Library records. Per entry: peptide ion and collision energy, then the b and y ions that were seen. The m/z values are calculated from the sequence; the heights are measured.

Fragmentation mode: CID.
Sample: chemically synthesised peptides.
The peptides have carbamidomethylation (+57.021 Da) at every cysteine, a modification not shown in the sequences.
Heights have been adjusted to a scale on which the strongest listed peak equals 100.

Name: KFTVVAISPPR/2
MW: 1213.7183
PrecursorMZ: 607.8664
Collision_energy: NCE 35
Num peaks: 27
175.1190 4 y1
272.1717 3 y2
276.1707 18 b2
285.1739 2 y5++
288.1812 2 b5++
369.2245 59 y3
370.2267 8 y7++
377.2183 5 b3
380.2418 1 b7++
423.7578 1 b8++
456.2565 72 y4
470.2847 1 y9++
472.2842 1 b9++
476.2867 19 b4
543.8190 9 y10++
569.3406 62 y5
575.3552 36 b5
640.3777 100 y6
646.3923 23 b6
739.4461 90 y7
759.4763 39 b7
838.5145 34 y8
846.5084 59 b8
939.5622 83 y9
943.5612 1 b9
1040.6139 2 b10
1086.6306 71 y10

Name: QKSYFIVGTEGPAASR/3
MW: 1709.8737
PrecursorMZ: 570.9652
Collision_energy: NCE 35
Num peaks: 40
167.0977 1 y3++
175.1190 1 y1
251.1426 21 y5++
254.1317 1 b4++
257.1608 2 b2
262.1510 10 y2
279.6534 2 y6++
333.1881 7 y3
344.1747 4 y7++
344.1928 4 b3
384.2080 5 b6++
394.6985 14 y8++
404.2252 5 y4
423.2092 19 y9++
433.7422 27 b7++
462.2529 8 b8++
472.7434 12 y10++
501.2780 62 y5
507.2562 3 b4
512.7767 23 b9++
529.2855 5 y11++
558.2994 100 y6
602.8196 1 y12++
605.8088 60 b11++
654.3246 2 b5
654.3351 2 b12++
684.3513 3 y13++
687.3420 20 y7
689.8537 6 b13++
725.3723 20 b14++
727.8674 2 y14++
767.4086 16 b6
788.3897 9 y8
845.4112 25 y9
866.4771 23 b7
923.4985 7 b8
944.4796 5 y10
1024.5463 2 b9
1153.5887 1 b10
1210.6102 3 b11

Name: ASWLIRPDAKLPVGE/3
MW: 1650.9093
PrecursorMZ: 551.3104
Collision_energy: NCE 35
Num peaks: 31
159.0764 4 b2
205.0819 1 y2
304.1503 1 y3
345.1557 10 b3
357.2133 1 y7++
364.2161 22 b6++
401.2031 1 y4
412.7425 1 b7++
458.2398 20 b4
463.2531 8 y9++
470.2560 1 b8++
505.7745 1 b9++
514.2871 1 y5
541.3036 18 y10++
571.3239 5 b5
597.8457 100 y11++
626.3641 1 b11++
642.3821 1 y6
654.3877 60 y12++
674.8904 1 b12++
713.4192 2 y7
724.4246 6 b13++
727.4250 3 b6
747.4274 64 y13++
752.9354 3 b14++
790.9434 7 y14++
824.4777 1 b7
828.4462 1 y8
925.4989 18 y9
939.5047 1 b8
1010.5418 1 b9

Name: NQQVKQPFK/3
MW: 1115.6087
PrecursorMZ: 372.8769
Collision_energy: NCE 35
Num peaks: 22
147.1128 7 y1
196.1206 13 y3++
243.1088 18 b2
260.1499 6 y4++
294.1812 4 y2
299.6690 6 b5++
324.1974 48 y5++
363.6983 6 b6++
371.1674 1 b3
373.7316 1 y6++
391.2340 100 y3
412.2247 2 b7++
437.7609 52 y7++
470.2358 13 b4
485.7589 5 b8++
501.7902 42 y8++
519.2925 16 y4
598.3307 8 b5
647.3875 1 y5
726.3893 2 b6
746.4559 1 y6
874.5145 1 y7

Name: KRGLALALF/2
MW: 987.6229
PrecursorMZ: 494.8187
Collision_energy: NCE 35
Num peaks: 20
166.0863 5 y1
228.1581 1 b4++
263.6766 1 b5++
279.1703 12 y2
285.2033 1 b2
320.2187 8 b6++
350.2074 1 y3
355.7372 15 b7++
412.2793 100 b8++
430.7713 1 y8++
455.3089 2 b4
463.2915 1 y4
526.3460 4 b5
534.3286 1 y5
639.4301 21 b6
647.4127 1 y6
704.4341 1 y7
710.4672 29 b7
823.5512 8 b8
860.5353 1 y8

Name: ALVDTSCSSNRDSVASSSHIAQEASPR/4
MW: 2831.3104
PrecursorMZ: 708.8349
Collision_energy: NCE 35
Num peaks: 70
272.1717 1 y2
280.1454 1 y5++
284.1969 2 b3
344.1747 1 y6++
359.2037 2 y3
379.6932 1 y7++
399.2238 1 b4
430.2408 2 y4
436.2352 1 y8++
447.5566 1 y13+++
500.2715 1 b5
504.7647 1 y9++
547.9324 1 y16+++
559.2834 1 y5
587.3035 1 b6
591.7968 1 y11++
596.2748 1 b11++
599.9661 1 y17+++
635.3127 3 y12++
637.9804 1 y18+++
653.7883 1 b12++
654.6254 2 b19+++
666.9911 3 y19+++
670.8313 9 y13++
687.3420 1 y6
692.3201 1 b20+++
696.0018 3 y20+++
697.3043 4 b13++
715.9991 1 b21+++
720.3655 3 y14++
746.8384 3 b14++
747.3342 3 b7
749.3453 7 y21+++
758.3792 3 y7
758.6854 3 b22+++
763.8815 2 y15++
778.3560 11 y22+++
782.3570 2 b15++
801.6995 3 b23+++
812.0386 12 y23+++
821.3950 1 y16++
825.3786 5 b24+++
825.8730 2 b16++
834.3662 1 b8
850.3809 61 y24+++
854.3893 1 b25+++
869.3890 1 b17++
871.4632 1 y8
883.4037 100 y25+++
899.4456 1 y17++
912.9051 1 b18++
921.0984 1 y26+++
921.3982 1 b9
956.4670 1 y18++
981.4345 1 b19++
1008.5221 1 y9
1035.4412 1 b10
1037.9766 1 b20++
1043.4990 1 y20++
1073.4951 1 b21++
1095.5542 1 y10
1123.5144 1 y21++
1137.5244 1 b22++
1167.0304 1 y22++
1182.5862 1 y11
1191.5422 1 b11
1269.6182 1 y12
1393.6012 1 b13
1439.7238 1 y14
1563.7068 1 b15

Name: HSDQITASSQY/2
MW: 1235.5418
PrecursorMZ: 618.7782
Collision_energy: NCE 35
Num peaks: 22
182.0812 4 y1
291.1375 1 b5++
310.1397 16 y2
340.1252 2 b3
341.6614 1 b6++
377.1799 6 b7++
397.1718 28 y3
420.6960 30 b8++
464.2120 10 b9++
468.1837 8 b4
484.2038 66 y4
528.2413 49 b10++
555.2409 38 y5
581.2678 79 b5
656.2886 55 y6
682.3155 48 b6
753.3526 100 b7
769.3727 5 y7
840.3846 65 b8
897.4312 1 y8
927.4166 22 b9
1055.4752 23 b10

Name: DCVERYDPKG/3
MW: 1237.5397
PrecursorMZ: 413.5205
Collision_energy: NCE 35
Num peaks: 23
151.0972 1 y3++
204.1343 2 y2
208.6106 1 y4++
276.0649 33 b2
290.1423 1 y5++
301.1870 100 y3
330.6421 3 b5++
368.1928 5 y6++
375.1333 23 b3
416.2140 1 y4
432.7141 23 y7++
469.6873 87 b7++
482.2484 99 y8++
504.1759 3 b4
518.2136 1 b8++
562.2637 2 y9++
579.2773 2 y5
582.2611 1 b9++
660.2770 3 b5
823.3403 1 b6
864.4210 1 y7
938.3672 1 b7
1123.5200 1 y9

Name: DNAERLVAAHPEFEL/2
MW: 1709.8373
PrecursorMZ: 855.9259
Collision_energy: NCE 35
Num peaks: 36
261.1445 1 y2
301.1143 1 b3
408.2129 4 y3
421.7058 1 y7++
430.1569 1 b4
435.2274 1 b8++
457.2243 1 y8++
537.2555 1 y4
539.2755 5 b10++
563.3006 1 y10++
586.2579 2 b5
587.8018 2 b11++
634.3083 50 y5
641.3511 3 y11++
652.3231 16 b12++
699.3420 2 b6
705.8724 1 y12++
725.8573 15 b13++
741.3910 2 y13++
771.3672 13 y6
790.3786 59 b14++
798.4105 39 b7
798.4125 39 y14++
842.4043 4 y7
869.4476 7 b8
913.4414 11 y8
940.4847 30 b9
1012.5098 2 y9
1077.5436 100 b10
1125.5939 2 y10
1174.5963 1 b11
1281.6949 1 y11
1303.6389 1 b12
1410.7375 1 y12
1450.7074 1 b13
1481.7747 1 y13

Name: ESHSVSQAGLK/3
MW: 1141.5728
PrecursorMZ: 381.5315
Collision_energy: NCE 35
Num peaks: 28
147.1128 6 y1
159.1128 1 y3++
194.6314 9 y4++
217.0819 2 b2
258.6606 9 y5++
260.1969 4 y2
270.6243 3 b5++
302.1767 16 y6++
314.1403 8 b6++
317.2183 47 y3
351.7109 4 y7++
354.1408 6 b3
378.1696 1 b7++
388.2554 100 y4
395.2269 4 y8++
413.6881 3 b8++
463.7563 5 y9++
498.7409 16 b10++
507.2724 4 y10++
516.3140 40 y5
540.2413 2 b5
603.3461 12 y6
627.2733 1 b6
702.4145 1 y7
755.3318 1 b7
789.4465 1 y8
826.3690 1 b8
883.3904 1 b9

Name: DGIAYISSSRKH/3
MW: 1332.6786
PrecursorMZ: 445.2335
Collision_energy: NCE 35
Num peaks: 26
142.5895 1 y2++
156.0768 2 y1
173.0557 1 b2
220.6400 1 y3++
264.1561 1 y4++
284.1717 1 y2
286.1397 8 b3
307.6721 1 y5++
351.1881 2 y6++
357.1768 2 b4
407.7301 7 y7++
440.2728 1 y3
489.2618 22 y8++
520.2402 1 b5
524.7803 100 y9++
581.3224 6 y10++
589.8118 1 b11++
609.8331 1 y11++
633.3243 1 b6
701.3689 1 y6
720.3563 1 b7
807.3883 1 b8
814.4530 1 y7
894.4203 1 b9
977.5163 1 y8
1050.5215 1 b10